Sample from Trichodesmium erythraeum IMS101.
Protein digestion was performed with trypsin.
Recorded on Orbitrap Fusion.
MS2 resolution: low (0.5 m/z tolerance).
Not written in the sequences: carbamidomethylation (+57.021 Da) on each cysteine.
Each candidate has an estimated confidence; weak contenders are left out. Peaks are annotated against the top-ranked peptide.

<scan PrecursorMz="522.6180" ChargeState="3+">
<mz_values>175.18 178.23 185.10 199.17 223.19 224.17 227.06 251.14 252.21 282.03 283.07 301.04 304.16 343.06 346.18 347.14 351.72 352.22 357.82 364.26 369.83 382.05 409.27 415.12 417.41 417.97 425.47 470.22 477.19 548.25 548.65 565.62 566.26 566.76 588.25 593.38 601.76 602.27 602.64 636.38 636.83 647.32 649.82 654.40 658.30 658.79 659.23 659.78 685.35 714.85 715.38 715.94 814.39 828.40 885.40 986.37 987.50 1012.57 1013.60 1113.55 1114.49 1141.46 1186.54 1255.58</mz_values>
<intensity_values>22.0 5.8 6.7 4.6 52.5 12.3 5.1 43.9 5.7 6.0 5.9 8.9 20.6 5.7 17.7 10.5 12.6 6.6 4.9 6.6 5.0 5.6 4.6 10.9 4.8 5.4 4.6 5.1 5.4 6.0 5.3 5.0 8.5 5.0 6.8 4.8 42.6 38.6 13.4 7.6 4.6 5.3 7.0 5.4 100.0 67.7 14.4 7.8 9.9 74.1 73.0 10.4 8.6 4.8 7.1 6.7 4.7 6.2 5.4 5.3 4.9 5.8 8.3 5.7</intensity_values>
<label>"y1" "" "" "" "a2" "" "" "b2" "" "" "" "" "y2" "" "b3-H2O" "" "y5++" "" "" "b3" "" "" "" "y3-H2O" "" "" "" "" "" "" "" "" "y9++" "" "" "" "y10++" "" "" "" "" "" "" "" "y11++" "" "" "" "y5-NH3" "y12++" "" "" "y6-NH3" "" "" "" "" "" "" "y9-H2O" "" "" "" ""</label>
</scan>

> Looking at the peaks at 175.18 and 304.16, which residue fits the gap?
Gap 128.98: glutamate (E), residue mass 129.04.

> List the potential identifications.
HLIAQTAELREER (confident)

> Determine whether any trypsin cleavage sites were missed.
1 (after R10).

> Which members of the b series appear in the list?
b2 and b3.